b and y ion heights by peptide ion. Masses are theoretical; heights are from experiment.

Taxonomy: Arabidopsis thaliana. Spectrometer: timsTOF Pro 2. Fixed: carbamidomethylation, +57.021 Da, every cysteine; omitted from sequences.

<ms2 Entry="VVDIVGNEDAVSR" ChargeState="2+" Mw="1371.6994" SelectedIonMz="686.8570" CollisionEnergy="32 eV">
<mass_to_charge>1174.570 1059.543 946.459 847.390 790.369 697.388 526.324 432.257 427.255 361.219 314.171</mass_to_charge>
<height>41.6 27.5 63.5 100.0 25.9 54.0 34.8 29.8 68.0 50.6 75.8</height>
<label>"y11" "y10" "y9" "y8" "y7" "b7" "b5" "y4" "b4" "y3" "b3"</label>
</ms2>

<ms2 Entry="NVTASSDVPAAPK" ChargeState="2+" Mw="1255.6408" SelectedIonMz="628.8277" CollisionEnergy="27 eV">
<mass_to_charge>1043.537 942.489 871.452 784.420 774.363 697.388 675.294</mass_to_charge>
<height>74.5 73.4 58.5 51.1 72.4 87.3 100.0</height>
<label>"y11" "y10" "y9" "y8" "b8" "y7" "b7"</label>
</ms2>

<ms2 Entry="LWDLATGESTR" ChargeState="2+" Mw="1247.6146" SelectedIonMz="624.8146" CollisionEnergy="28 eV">
<mass_to_charge>1135.538 949.458 834.432 721.348 700.366 650.310 599.319 549.263 415.198 300.171</mass_to_charge>
<height>25.1 100.0 71.1 82.2 85.3 39.3 60.1 66.9 46.0 76.7</height>
<label>"y10" "y9" "y8" "y7" "b6" "y6" "b5" "y5" "b3" "b2"</label>
</ms2>

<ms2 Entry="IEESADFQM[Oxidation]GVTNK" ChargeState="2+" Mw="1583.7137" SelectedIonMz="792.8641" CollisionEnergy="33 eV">
<mass_to_charge>1342.594 1223.525 1213.552 1055.483 940.456 793.387 792.341 665.329 645.273 518.293 459.209</mass_to_charge>
<height>46.8 7.9 80.2 77.0 78.6 55.6 54.0 47.6 77.0 77.0 100.0</height>
<label>"y12" "b11" "y11" "y9" "y8" "y7" "b7" "y6" "b6" "y5" "b4"</label>
</ms2>

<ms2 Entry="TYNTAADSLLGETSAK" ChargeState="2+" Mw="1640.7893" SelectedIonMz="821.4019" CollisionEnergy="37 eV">
<mass_to_charge>1377.686 1263.643 1236.574 1162.595 1091.558 1050.510 1020.521 937.426 905.494 824.342 818.462 737.310 705.378 592.294 551.246 535.272 406.230 379.161</mass_to_charge>
<height>56.1 18.2 33.3 53.8 63.6 77.3 62.1 51.5 59.1 62.9 59.9 18.2 68.2 100.0 8.3 40.9 74.2 35.6</height>
<label>"y14" "y13" "b12" "y12" "y11" "b10" "y10" "b9" "y9" "b8" "y8" "b7" "y7" "y6" "b5" "y5" "y4" "b3"</label>
</ms2>

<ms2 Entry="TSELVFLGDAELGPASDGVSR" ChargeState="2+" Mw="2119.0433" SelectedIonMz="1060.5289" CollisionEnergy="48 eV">
<mass_to_charge>1590.776 1443.707 1330.623 1275.647 1162.563 1087.538 962.483 958.495 845.411 790.435 788.390 677.350 530.282 431.214 418.241 318.130</mass_to_charge>
<height>40.3 61.3 81.4 72.6 48.4 57.3 30.6 61.3 61.3 37.1 84.7 91.1 18.5 75.8 100.0 85.5</height>
<label>"y16" "y15" "y14" "b12" "b11" "y11" "b9" "y10" "y9" "b7" "y8" "b6" "b5" "b4" "y4" "b3"</label>
</ms2>

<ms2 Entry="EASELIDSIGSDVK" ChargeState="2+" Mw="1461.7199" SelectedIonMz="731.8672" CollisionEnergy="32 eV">
<mass_to_charge>1262.647 1175.615 1046.573 958.473 933.489 820.405 758.357 705.378 643.330 618.346 530.246 505.262</mass_to_charge>
<height>34.2 21.9 52.8 65.0 100.0 51.2 37.4 59.3 58.5 37.4 48.0 75.6</height>
<label>"y12" "y11" "y10" "b9" "y9" "y8" "b7" "y7" "b6" "y6" "b5" "y5"</label>
</ms2>

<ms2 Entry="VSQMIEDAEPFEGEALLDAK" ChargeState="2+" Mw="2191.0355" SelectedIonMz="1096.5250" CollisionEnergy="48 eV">
<mass_to_charge>1389.690 1318.652 1189.610 1003.440 874.398 816.446 759.425 688.333 559.291 315.166</mass_to_charge>
<height>33.1 41.1 12.3 55.2 38.0 82.8 54.6 74.2 100.0 57.0</height>
<label>"y13" "y12" "y11" "b9" "b8" "y8" "y7" "b6" "b5" "b3"</label>
</ms2>

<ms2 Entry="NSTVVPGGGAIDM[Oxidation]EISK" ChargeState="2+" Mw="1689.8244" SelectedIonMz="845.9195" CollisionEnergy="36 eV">
<mass_to_charge>1489.757 1289.641 1190.572 979.477 851.418 738.334 655.341 501.267 476.271 402.198 202.082</mass_to_charge>
<height>55.4 67.7 76.2 53.1 57.7 55.4 56.9 54.6 61.5 100.0 50.0</height>
<label>"y15" "y13" "y12" "y9" "y7" "y6" "b7" "b5" "y4" "b4" "b2"</label>
</ms2>

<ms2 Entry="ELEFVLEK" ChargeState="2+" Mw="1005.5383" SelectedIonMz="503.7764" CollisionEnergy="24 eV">
<mass_to_charge>877.503 764.419 635.376 488.308 389.239 276.155 243.134</mass_to_charge>
<height>49.2 59.9 34.3 100.0 44.2 44.6 44.2</height>
<label>"y7" "y6" "y5" "y4" "y3" "y2" "b2"</label>
</ms2>

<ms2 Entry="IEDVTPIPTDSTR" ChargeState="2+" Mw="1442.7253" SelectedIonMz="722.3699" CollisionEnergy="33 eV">
<mass_to_charge>1201.606 1086.579 987.511 966.514 886.463 789.410 768.414 676.326 655.330 579.273 558.277 457.229 358.161</mass_to_charge>
<height>23.3 21.7 26.9 17.7 70.7 31.3 42.2 35.4 48.6 54.6 100.0 34.9 44.2</height>
<label>"y11" "y10" "y9" "b9" "y8" "y7" "b7" "y6" "b6" "y5" "b5" "b4" "b3"</label>
</ms2>

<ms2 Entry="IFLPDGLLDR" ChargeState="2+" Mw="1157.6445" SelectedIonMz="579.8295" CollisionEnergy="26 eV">
<mass_to_charge>898.499 785.415 688.362 586.324 573.336 516.314 261.160</mass_to_charge>
<height>48.7 100.0 28.2 48.7 51.8 49.2 52.8</height>
<label>"y8" "y7" "y6" "b5" "y5" "y4" "b2"</label>
</ms2>